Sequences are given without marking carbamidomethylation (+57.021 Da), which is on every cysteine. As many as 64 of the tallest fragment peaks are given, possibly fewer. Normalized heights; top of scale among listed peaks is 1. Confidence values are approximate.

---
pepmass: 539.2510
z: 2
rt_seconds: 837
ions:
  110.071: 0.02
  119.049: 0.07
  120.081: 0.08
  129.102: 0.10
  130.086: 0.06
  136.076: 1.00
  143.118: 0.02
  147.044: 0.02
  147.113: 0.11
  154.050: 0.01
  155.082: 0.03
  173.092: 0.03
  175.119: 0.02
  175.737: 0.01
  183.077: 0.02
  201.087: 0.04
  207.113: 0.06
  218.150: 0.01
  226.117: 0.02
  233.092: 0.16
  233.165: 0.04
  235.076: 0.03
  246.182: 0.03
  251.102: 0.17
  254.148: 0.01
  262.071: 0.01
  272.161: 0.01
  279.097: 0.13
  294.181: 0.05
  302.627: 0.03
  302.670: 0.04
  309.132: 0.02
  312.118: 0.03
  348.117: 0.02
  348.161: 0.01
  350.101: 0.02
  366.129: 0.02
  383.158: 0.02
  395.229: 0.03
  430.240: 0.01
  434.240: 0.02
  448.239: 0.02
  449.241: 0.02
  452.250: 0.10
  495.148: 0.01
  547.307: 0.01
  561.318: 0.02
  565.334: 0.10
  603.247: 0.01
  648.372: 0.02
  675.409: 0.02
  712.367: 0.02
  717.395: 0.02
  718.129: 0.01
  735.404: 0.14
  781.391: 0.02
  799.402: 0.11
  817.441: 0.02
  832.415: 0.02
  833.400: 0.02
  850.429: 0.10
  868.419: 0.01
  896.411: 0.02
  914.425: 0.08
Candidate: YDSM[Oxidation]LGTFK (confident, 99%)
Modifications: oxidation on M4
Theoretical neutral mass: 1076.4848 Da
Matched intensity: 72%
Backbone bonds with an ion: 8 of 8
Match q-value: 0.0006
From protein: Glyceraldehyde-3-phosphate dehydrogenase (LOC100829538, A0A0Q3LKL4)
Taxon: Brachypodium distachyon
Assigned peaks:
  120.081 imm F
  129.102 y_1-H2O
  130.086 y_1-NH3
  136.076 imm Y
  147.113 y_1
  235.076 int(SM[Oxidation])
  251.102 a_2
  254.148 int(LGT-H2O)
  272.161 int(LGT)
  279.097 b_2
  294.181 y_2
  348.117 b_3-H2O
  348.161 int(SM[Oxidation]L)
  350.101 int(DSM[Oxidation])
  366.129 b_3
  395.229 y_3
  434.240 y_4-H2O
  452.250 y_4
  565.334 y_5
  648.372 y_6-CH4SO
  712.367 y_6
  735.404 y_7-CH4SO
  781.391 y_7-H2O
  799.402 y_7
  850.429 y_8-CH4SO
  896.411 y_8-H2O
  914.425 y_8

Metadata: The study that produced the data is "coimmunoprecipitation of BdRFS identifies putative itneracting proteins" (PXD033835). Sample species: Brachypodium distachyon. Conditions of this sample: material: leaf; health: healthy; extract: co-immunoprecipitation eluate, in-gel trypsin digest. enzyme=trypsin. The instrument was Q Exactive HF, and the fragmentation method was HCD.